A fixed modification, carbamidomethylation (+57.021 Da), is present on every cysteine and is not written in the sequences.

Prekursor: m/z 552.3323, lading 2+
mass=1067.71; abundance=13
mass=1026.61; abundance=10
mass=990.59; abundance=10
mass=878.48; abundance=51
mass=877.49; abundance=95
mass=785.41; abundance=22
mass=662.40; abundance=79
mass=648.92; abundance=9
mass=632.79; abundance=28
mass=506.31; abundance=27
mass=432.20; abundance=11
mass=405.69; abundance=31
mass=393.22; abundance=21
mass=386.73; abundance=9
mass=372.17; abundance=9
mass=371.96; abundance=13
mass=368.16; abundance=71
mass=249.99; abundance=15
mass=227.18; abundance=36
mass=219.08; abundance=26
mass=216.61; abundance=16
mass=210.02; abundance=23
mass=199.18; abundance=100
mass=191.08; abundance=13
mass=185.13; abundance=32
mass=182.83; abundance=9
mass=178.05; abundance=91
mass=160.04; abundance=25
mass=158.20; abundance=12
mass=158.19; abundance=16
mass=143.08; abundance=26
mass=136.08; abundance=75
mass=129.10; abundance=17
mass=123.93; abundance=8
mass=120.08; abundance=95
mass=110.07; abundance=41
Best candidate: LLSQGVIAFR 99%
Elemental formula: C51H86N14O13 | Monoisotopic mass: 1102.6499 Da | Bonds covered: 5 of 9 | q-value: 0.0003 | Protein match: S-phase kinase-associated protein 2 (SKP2, Q13309) | Observed mass: 1102.650 Da | Order not shown by the fragments: S3-Q4, G5-V6, A8-R10
Annotated peaks:
y3: 393.22
y4: 506.31
y6: 662.40
y8: 877.49
y9: 990.59
b2: 227.18
a2: 199.18
Imm-F: 120.08

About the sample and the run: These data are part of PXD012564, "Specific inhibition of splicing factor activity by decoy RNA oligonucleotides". Organism: Homo sapiens. Recorded for this sample: strain: HEK293; material: nuclear extract; extract: biotinylated RNA oligonucleotide pull-down. The proteins underwent trypsin digestion. Acquired on Q Exactive. Fragments with a clear isotope pattern were recalculated as singly charged ions.